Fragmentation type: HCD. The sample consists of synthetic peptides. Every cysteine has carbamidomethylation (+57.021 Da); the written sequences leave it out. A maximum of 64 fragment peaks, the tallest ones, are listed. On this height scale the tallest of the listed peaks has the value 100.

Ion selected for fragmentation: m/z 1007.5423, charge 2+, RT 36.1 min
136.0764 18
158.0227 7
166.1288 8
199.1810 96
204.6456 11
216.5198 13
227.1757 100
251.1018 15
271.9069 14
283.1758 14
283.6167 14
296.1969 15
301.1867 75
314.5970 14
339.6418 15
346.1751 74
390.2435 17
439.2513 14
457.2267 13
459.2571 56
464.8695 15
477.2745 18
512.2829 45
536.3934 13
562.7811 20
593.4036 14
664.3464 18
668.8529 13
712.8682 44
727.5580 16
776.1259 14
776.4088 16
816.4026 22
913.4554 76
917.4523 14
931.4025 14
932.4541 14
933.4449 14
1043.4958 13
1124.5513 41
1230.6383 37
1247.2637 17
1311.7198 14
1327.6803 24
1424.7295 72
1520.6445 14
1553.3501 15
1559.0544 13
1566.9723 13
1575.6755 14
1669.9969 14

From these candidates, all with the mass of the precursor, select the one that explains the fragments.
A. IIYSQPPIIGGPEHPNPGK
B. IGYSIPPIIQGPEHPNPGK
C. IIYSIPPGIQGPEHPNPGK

It's C: IIYSIPPGIQGPEHPNPGK. For the b and y ions, the match counts are 6 for A, 3 for B and 11 for C.

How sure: 0.99
Fragment annotation: immonium Y (136.08), a2+ (199.18), b2+ (227.18), internal YS (251.10), y3-H2O+ (283.18), y3+ (301.19), b3+ (390.24), b4-H2O+ (459.26), b4+ (477.27), y5+ (512.28), y13++ (664.35), y14++ (712.87), y9+ (932.45), y10-NH3+ (1043.50), y12+ (1230.64), y13+ (1327.68), y14+ (1424.73)